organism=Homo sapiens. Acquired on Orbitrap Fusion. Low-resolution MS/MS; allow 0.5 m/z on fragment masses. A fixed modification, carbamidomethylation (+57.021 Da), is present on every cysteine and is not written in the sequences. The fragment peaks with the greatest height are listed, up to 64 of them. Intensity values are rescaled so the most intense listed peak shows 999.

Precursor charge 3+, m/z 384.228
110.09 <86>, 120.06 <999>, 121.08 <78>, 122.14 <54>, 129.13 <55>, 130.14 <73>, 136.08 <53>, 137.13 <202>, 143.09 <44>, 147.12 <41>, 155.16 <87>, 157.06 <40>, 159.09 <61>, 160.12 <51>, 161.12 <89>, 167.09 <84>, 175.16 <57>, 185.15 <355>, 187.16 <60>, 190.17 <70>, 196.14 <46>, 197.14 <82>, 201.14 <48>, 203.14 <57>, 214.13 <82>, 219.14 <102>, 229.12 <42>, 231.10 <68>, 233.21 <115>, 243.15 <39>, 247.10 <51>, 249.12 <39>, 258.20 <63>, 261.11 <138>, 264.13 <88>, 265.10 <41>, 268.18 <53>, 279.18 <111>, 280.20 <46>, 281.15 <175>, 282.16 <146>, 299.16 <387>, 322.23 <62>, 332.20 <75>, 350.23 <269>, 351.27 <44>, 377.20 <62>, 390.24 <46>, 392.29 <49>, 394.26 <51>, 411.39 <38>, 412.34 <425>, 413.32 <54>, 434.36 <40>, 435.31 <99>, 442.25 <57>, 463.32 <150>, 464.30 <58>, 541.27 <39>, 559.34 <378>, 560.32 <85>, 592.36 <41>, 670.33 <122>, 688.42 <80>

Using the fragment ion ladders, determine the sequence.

The precursor ion (m/z 384.228, charge 3+) has a neutral mass of 1149.662 Da.

y fragments, read from the C-terminus, starting with one water and one proton (19.018):
y? 185.15: +166.13 = a gap that this step does not resolve
y? 299.16: +114.01 = N
y? 412.34: +113.18 = L/I
y? 559.34: +147.00 = F
y? 688.42: +129.08 = E
End of the y ladder to MH+: 462.25 = a gap that this step does not resolve

b-ion ladder, read starting at the N-terminus, from a single proton (1.007):
b? 279.18: +278.17 = a gap consistent with D + Y, or F + M, or M + M(+15.99)
b? 350.23: +71.05 = A
b? 463.32: +113.09 = L/I
b? 592.36: +129.04 = E

Sequence with mass gaps: <278.17>ALEFLN<166.13>. L stands for leucine or isoleucine, which have the same mass.

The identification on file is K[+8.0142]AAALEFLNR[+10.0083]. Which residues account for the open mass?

K[+8.0142]AA weighs 278.183, for the gap of 278.17.
R[+10.0083] weighs 166.109, for the gap of 166.13.
Its calculated mass is 1149.663 Da, and the precursor gives 1149.662.

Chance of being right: 0.99
Interpreted peaks:
185.15 y1
299.16 y2
412.34 y3
559.34 y4
688.42 y5
279.18 b3
350.23 b4
463.32 b5
592.36 b6
167.09 y1-H2O
281.15 y2-H2O
394.26 y3-H2O
670.33 y5-H2O
190.17 b2-H2O
261.11 b3-H2O
332.20 b4-H2O
120.06 imm F
351.27 b4 13C
413.32 y3 13C
464.30 b5 13C
560.32 y4 13C